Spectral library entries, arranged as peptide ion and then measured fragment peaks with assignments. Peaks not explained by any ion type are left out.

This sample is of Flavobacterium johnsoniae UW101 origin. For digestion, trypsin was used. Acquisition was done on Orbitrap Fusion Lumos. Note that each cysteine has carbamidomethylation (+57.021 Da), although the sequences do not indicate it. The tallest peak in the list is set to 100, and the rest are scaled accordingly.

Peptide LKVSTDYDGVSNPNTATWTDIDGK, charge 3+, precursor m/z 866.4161
159.091 ; intensité 28 "immonium W"
204.134 ; intensité 43 "y2"
242.186 ; intensité 19 "b2"
256.165 ; intensité 14 "b5-H2O^2"
295.140 ; intensité 29 "int PNT-H2O"
313.151 ; intensité 30 "int PNT"
319.161 ; intensité 50 "y3"
341.255 ; intensité 23 "b3"
432.245 ; intensité 49 "y4"
547.271 ; intensité 29 "y5"
644.361 ; intensité 20 "b6"
648.320 ; intensité 69 "y6"
650.813 ; intensité 37 "y12-H2O^2"
834.400 ; intensité 62 "y7"
922.453 ; intensité 31 "b8"
935.446 ; intensité 100 "y8"
979.474 ; intensité 19 "b9"
1006.482 ; intensité 77 "y9"
1078.547 ; intensité 42 "b10"
1107.531 ; intensité 59 "y10"
1204.551 ; intensité 28 "y11-NH3"
1221.577 ; intensité 25 "y11"
1279.619 ; intensité 70 "b12"
1300.623 ; intensité 24 "y12-H2O"
1301.616 ; intensité 37 "y12-H2O M+1"
1318.628 ; intensité 45 "y12"
How sure: 0.99

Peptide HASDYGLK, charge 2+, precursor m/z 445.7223
110.071 ; intensité 100 "immonium H"
129.102 ; intensité 35 "y1-H2O"
130.086 ; intensité 38 "y1-NH3"
136.075 ; intensité 21 "immonium Y"
147.113 ; intensité 39 "y1"
181.108 ; intensité 28 "a2"
209.103 ; intensité 51 "b2"
260.196 ; intensité 9 "y2"
317.218 ; intensité 9 "y3"
411.162 ; intensité 22 "b4"
423.150 ; intensité 10 "int SDYG"
480.282 ; intensité 28 "y4"
603.250 ; intensité 9 "a6"
613.236 ; intensité 10 "b6-H2O"
631.246 ; intensité 39 "b6"
682.340 ; intensité 28 "y6"
753.377 ; intensité 35 "y7"
How sure: 0.99

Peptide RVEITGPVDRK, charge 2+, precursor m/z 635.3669
129.102 ; intensité 51 "y1-H2O"
147.113 ; intensité 17 "y1"
303.213 ; intensité 44 "y2"
385.216 ; intensité 14 "b3"
562.311 ; intensité 38 "b10^2"
626.361 ; intensité 48 "precursor-H2O^2"
626.855 ; intensité 100 "precursor-NH3^2"
852.494 ; intensité 15 "b8"
967.519 ; intensité 59 "b9"
1113.625 ; intensité 22 "y10"
How sure: 0.99

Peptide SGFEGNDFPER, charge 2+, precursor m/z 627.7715
120.080 ; intensité 100 "immonium F"
145.060 ; intensité 4 "b2"
175.118 ; intensité 17 "y1"
249.123 ; intensité 12 "int FE-CO"
277.117 ; intensité 7 "int FE"
292.129 ; intensité 12 "b3"
304.160 ; intensité 4 "y2"
334.139 ; intensité 4 "int GFE"
384.187 ; intensité 10 "y3-NH3"
401.214 ; intensité 35 "y3"
548.282 ; intensité 41 "y4"
663.309 ; intensité 14 "y5"
777.352 ; intensité 18 "y6"
834.372 ; intensité 81 "y7"
945.404 ; intensité 13 "y8-H2O"
963.414 ; intensité 45 "y8"
How sure: 0.99